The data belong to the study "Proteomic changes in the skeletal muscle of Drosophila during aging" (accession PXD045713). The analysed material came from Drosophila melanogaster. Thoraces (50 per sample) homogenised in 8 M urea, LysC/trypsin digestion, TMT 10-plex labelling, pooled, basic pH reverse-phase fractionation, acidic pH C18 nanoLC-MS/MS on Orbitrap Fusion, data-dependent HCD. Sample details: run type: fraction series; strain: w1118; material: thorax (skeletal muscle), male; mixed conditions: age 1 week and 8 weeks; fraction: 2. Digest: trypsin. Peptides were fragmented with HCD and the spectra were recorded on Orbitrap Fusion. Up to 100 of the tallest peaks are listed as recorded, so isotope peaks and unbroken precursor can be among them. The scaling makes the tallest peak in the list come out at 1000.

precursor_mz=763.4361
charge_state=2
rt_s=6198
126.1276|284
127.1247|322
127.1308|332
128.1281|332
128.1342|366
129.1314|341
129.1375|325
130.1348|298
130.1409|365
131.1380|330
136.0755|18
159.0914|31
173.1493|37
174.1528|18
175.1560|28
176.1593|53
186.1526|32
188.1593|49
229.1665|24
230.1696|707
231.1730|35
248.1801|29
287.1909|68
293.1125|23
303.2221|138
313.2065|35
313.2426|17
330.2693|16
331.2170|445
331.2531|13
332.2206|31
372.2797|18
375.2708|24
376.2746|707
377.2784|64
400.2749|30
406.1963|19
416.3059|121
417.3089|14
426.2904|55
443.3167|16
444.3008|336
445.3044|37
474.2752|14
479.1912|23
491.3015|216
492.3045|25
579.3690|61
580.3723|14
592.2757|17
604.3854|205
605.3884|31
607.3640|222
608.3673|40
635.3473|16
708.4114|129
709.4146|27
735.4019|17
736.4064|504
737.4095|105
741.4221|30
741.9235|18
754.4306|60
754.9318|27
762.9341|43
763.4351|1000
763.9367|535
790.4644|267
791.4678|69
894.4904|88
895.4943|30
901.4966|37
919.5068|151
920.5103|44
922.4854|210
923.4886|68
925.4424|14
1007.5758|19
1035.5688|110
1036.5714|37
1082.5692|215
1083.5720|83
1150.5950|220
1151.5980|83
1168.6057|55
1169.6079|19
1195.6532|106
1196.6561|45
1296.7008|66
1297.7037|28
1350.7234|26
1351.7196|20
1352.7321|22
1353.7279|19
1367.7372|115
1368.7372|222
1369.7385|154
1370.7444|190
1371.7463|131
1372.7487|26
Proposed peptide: [+229.1629]-TIYEWLDK[+229.1629]
Confidence: confident
PTMs: a TMT 6/10/11-plex tag on the N-terminus and a TMT 6/10/11-plex tag on K8; Calculated monoisotopic mass: 1524.8594 Da; Error: -1.1 ppm; Bond coverage: 7 of 7; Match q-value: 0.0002; Observed mass: 1524.858 Da; Order not shown by the fragments: none
Marked peaks: 376.2746 [y_1+] | 491.3015 [y_2+] | 604.3854 [y_3+] | 790.4644 [y_4+] | 919.5068 [y_5+] | 1082.5692 [y_6+] | 1195.6532 [y_7+] | 331.2170 [b_1+] | 444.3008 [b_2+] | 607.3640 [b_3+] | 736.4064 [b_4+] | 922.4854 [b_5+] | 1035.5688 [b_6+] | 1150.5950 [b_7+] | 474.2752 [y_2-NH3+] | 901.4966 [y_5-H2O+] | 426.2904 [b_2-H2O+] | 303.2221 [a_1+] | 416.3059 [a_2+] | 579.3690 [a_3+] | 708.4114 [a_4+] | 894.4904 [a_5+] | 1007.5758 [a_6+] | 754.4306 [precursor-H2O++] | 763.4351 [precursor++] | 293.1125 [int(YE)] | 406.1963 [int(IYE)] | 479.1912 [int(YEW)] | 592.2757 [int(IYEW)] | 136.0755 [immonium Y] | 159.0914 [immonium W] | 230.1696 [cleaved tag] | 126.1276 [tag reporter] | 127.1247 [tag reporter] | 127.1308 [tag reporter] | 128.1281 [tag reporter] | 128.1342 [tag reporter] | 129.1314 [tag reporter] | 129.1375 [tag reporter] | 130.1348 [tag reporter] | 130.1409 [tag reporter] | 131.1380 [tag reporter] | 231.1730 [cleaved tag iso1] | 332.2206 [b_1+ iso1] | 377.2784 [y_1+ iso1] | 417.3089 [a_2+ iso1] | 445.3044 [b_2+ iso1] | 492.3045 [y_2+ iso1] | 580.3723 [a_3+ iso1] | 605.3884 [y_3+ iso1] | 608.3673 [b_3+ iso1] | 709.4146 [a_4+ iso1] | 737.4095 [b_4+ iso1] | 754.9318 [precursor-H2O++ iso1] | 763.9367 [precursor++ iso1] | 791.4678 [y_4+ iso1] | 895.4943 [a_5+ iso1] | 920.5103 [y_5+ iso1] | 923.4886 [b_5+ iso1] | 1036.5714 [b_6+ iso1] | 1083.5720 [y_6+ iso1] | 1151.5980 [b_7+ iso1] | 1196.6561 [y_7+ iso1]